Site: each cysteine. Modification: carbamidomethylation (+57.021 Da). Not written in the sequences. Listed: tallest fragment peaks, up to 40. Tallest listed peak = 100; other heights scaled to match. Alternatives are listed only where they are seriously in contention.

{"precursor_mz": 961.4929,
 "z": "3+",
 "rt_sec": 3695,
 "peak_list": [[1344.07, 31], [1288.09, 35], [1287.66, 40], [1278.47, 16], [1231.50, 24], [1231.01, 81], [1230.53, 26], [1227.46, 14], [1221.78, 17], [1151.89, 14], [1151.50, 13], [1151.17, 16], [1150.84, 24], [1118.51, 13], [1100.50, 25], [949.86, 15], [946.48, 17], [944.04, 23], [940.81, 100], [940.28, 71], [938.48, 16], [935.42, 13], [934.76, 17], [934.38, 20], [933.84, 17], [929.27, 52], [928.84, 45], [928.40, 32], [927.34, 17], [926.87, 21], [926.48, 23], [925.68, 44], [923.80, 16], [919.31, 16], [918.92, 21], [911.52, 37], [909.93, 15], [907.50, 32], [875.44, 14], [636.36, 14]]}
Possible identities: {"VPIICTGNDFSTLYAPLIRDGRM(+15.99)EK": "90%"}
PTMs: oxidation on M23
Explained intensity: 26%
Order taken from the database: I3-C5, T6-P16, R19-D20, G21-K25
Fragment annotation: 636.36: y5, 875.44: b16++, 907.50: y7, 928.84: y24+++, 1100.50: b10-NH3 or y19++, 1150.84: y20++, 1221.78: b22-H2O++ or y21-H2O++, 1231.01: b22++ or y21++, 1344.07: y23++

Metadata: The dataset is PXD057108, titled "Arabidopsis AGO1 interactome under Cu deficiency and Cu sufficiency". Species: Arabidopsis thaliana. The sample: strain: Col-0; material: seedlings; time: 12 days growth; extract: Strep-Tactin affinity purification of TST-AGO1 complexes. Protease: trypsin. MS instrument: Orbitrap Fusion | fragmentation: CID. The fragment scans are low resolution (about ±0.5 m/z).